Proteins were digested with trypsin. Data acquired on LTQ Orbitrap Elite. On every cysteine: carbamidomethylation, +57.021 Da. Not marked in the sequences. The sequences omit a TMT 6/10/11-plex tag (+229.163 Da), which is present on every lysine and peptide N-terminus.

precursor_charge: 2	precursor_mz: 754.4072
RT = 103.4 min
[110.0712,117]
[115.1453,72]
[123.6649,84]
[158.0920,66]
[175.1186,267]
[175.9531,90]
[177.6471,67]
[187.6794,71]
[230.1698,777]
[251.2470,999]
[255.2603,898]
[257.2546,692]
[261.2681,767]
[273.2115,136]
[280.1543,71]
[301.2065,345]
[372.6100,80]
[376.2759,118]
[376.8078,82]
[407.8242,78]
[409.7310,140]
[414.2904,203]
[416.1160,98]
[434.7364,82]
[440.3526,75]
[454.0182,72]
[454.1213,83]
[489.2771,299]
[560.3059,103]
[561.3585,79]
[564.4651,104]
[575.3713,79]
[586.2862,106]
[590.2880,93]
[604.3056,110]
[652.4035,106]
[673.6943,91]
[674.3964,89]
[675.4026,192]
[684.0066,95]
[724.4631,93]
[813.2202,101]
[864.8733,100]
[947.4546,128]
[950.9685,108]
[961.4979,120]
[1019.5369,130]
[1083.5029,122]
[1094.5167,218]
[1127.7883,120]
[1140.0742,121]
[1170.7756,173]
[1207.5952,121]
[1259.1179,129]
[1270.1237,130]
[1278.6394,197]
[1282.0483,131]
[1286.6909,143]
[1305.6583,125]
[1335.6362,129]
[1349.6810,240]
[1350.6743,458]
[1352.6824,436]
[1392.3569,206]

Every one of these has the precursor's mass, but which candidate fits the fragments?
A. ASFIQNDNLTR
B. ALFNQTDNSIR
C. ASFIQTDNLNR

Which one? B, ALFNQTDNSIR.

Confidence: 99%
Annotated peaks:
- 175.1186: y1
- 489.2771: y4
- 604.3056: y5
- 947.4546: y8
- 1094.5167: y9
- 1207.5952: y10
- 301.2065: b1
- 414.2904: b2
- 561.3585: b3
- 675.4026: b4
- 1019.5369: b7
- 158.0920: y1-NH3
- 586.2862: y5-H2O
- 273.2115: a1
- 230.1698: whole tag